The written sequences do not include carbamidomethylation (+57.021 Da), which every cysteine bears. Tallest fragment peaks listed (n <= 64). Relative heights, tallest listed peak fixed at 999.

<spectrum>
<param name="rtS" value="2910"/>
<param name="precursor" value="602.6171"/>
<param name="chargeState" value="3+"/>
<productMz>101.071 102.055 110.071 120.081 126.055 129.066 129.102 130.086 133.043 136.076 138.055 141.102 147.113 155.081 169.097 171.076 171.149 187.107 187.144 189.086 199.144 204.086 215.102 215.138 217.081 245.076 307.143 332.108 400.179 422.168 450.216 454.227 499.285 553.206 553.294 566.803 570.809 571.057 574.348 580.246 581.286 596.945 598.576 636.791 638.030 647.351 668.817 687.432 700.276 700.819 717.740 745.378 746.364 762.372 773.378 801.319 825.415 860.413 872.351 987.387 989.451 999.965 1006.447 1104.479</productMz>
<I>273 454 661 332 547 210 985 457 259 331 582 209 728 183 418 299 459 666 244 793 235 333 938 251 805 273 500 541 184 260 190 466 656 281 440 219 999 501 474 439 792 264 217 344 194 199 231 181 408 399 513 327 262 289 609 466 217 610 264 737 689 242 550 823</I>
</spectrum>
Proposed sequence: RM[Oxidation]FVNNEHDLQVCK
How sure: near certain
Runners-up: n/a
Modified residues: oxidation on M2
Molecular formula: C75H120N24O24S2
Calculated monoisotopic mass: 1804.8349 Da
Mass error: -3.0 ppm
Cleavages seen: 7 of 13
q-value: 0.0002
Source protein: AP2-associated protein kinase 1 (AAK1, Q2M2I8)
Position in protein: 75-88
Taxon: Homo sapiens
Measured neutral mass: 1804.829 Da
Assignments: Imm-Q 101.071 | Imm-E 102.055 | Imm-H 110.071 | Imm-F 120.081 | y1-H2O 129.102 | y1-NH3 130.086 | Imm-C(cam) 133.043 | y1 147.113 | y2 307.143 | y7++ 450.216 | b9++ 580.246 | precursor-CH4SO+++ 581.286 | precursor-NH3+++ 596.945 | b10++ 636.791 | y5 647.351 | b11++ 700.819 | y6 762.372

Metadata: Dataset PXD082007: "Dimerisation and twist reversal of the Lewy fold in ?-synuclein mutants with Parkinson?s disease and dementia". The origin of the sample is Homo sapiens. Sample conditions: material: brain; extract: sarkosyl-insoluble fraction; method: label-free LC-MS/MS, Q Exactive Plus. Proteolysis: trypsin. Note that fragmentation was by HCD.